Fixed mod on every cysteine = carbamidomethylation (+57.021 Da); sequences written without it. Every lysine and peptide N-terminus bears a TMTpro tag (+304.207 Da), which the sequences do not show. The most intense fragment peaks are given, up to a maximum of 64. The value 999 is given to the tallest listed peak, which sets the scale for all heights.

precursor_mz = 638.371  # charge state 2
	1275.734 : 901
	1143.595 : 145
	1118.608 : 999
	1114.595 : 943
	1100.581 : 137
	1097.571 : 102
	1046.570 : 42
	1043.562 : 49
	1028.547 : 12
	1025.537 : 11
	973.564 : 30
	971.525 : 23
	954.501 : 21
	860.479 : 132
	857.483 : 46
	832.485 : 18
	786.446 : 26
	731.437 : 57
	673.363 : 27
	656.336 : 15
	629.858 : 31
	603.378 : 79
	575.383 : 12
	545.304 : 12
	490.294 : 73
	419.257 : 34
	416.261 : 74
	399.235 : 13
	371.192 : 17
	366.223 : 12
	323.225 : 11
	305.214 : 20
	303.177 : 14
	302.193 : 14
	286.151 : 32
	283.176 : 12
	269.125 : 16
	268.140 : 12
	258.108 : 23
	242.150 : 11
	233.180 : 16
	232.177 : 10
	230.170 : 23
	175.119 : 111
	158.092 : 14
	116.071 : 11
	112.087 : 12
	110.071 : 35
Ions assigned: 175.119 y1, 303.177 y2, 416.261 y3, 545.304 y4, 673.363 y5, 786.446 y6, 857.483 y7, 419.257 b1, 490.294 b2, 603.378 b3, 731.437 b4, 860.479 b5, 973.564 b6, 158.092 y1-NH3, 286.151 y2-NH3, 399.235 y3-NH3, 656.336 y5-NH3, 575.383 a3, 832.485 a5, 629.858 precursor-NH3²⁺, 1275.734 precursor, 112.087 immonium R-NH3, 305.214 cleaved tag
Peptide: NAIQEIQR
Chance of being right: 0.99
Modified residues: only the fixed ones
Molecular formula: C48[13C]7H95N15[15N]2O17
Cleavages seen: 7 of 7
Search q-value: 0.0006
Taxon: Rattus norvegicus
Observed mass: 1274.727 Da

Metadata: Taxon: Rattus norvegicus. Sample conditions: material: hippocampus; time: aged (70 weeks old at start); tmt mix: ethanol gavage and water gavage rats; fraction: 19. The proteins had been digested by trypsin. The spectra were recorded on Q Exactive HF.